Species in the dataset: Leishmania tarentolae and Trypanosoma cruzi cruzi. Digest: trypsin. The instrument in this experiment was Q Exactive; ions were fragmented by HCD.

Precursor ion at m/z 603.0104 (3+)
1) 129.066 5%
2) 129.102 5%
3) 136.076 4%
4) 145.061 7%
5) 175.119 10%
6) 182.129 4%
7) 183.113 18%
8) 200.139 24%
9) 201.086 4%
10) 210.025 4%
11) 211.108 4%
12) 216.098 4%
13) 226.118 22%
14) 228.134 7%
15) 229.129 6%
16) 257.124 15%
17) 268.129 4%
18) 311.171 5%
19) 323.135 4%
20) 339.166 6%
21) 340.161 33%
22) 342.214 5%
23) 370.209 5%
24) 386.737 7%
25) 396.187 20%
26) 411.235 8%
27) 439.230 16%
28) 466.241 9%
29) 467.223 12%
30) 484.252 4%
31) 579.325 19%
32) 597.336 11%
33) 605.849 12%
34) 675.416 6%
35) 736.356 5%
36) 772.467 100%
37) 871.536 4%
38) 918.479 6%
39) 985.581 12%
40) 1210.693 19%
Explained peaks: 175.119 -> y1+, 675.416 -> y6+, 772.467 -> y7+, 386.737 -> y7++, 871.536 -> y8+, 985.581 -> y9+, 1210.693 -> y11+, 605.849 -> y11++, 228.134 -> b2+, 484.252 -> b6+, 597.336 -> b7+, 211.108 -> b2-NH3+, 268.129 -> b3-NH3+, 339.166 -> b4-NH3+, 396.187 -> b5-NH3+, 466.241 -> b6-H2O+, 467.223 -> b6-NH3+, 579.325 -> b7-H2O+, 918.479 -> b10-H2O+, 200.139 -> a2+, 129.066 -> internal GA, 226.118 -> internal PQ, 257.124 -> internal GAGA, 311.171 -> internal NVP, 340.161 -> internal PQN, 439.230 -> internal PQNV
Candidate sequences:
1. QVGAGAIPQNVPGTTKLR, probability 0.90
Modified residues: none
Share of listed intensity explained: 83%
Cleavages seen: 8 of 17
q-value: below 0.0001
From protein: Uncharacterized protein (LtaPh_3549900, A0A640KU21)
Residues: 53-70
Neutral mass: 1806.009 Da